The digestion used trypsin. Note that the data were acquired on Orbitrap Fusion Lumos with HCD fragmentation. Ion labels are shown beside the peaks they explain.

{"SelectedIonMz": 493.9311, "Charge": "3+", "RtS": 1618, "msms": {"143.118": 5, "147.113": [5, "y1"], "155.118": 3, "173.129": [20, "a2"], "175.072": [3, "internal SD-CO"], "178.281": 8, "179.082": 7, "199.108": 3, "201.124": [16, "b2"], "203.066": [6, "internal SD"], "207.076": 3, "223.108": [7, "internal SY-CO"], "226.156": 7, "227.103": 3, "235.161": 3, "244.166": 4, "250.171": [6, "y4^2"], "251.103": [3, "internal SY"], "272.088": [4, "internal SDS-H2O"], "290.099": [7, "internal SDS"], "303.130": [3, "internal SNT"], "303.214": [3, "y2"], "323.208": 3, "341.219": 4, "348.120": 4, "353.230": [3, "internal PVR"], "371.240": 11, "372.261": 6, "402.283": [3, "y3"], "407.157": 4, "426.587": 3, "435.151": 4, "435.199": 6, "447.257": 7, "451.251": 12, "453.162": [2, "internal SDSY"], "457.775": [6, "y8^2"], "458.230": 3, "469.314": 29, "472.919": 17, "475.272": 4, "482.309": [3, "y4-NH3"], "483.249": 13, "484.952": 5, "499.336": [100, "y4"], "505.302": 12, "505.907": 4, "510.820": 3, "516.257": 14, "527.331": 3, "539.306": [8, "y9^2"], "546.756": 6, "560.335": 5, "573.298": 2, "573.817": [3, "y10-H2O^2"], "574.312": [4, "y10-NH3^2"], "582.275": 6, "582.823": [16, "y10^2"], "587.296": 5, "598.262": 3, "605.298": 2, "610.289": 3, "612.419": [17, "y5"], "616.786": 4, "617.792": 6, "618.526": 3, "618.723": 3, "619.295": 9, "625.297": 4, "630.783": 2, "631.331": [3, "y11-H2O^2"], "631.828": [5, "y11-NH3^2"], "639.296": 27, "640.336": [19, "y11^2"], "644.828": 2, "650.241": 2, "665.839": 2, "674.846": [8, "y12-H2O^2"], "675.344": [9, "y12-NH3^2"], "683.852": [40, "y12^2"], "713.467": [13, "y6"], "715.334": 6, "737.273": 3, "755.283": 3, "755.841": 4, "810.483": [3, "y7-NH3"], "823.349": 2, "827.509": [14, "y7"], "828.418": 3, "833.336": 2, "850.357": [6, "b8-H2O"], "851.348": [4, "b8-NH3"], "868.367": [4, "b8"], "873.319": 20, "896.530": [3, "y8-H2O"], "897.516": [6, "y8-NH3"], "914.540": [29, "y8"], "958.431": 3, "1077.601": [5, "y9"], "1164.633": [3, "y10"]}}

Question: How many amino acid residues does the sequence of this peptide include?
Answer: Length: 13 residues.

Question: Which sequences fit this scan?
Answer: LSDSYSNTLPVRK, high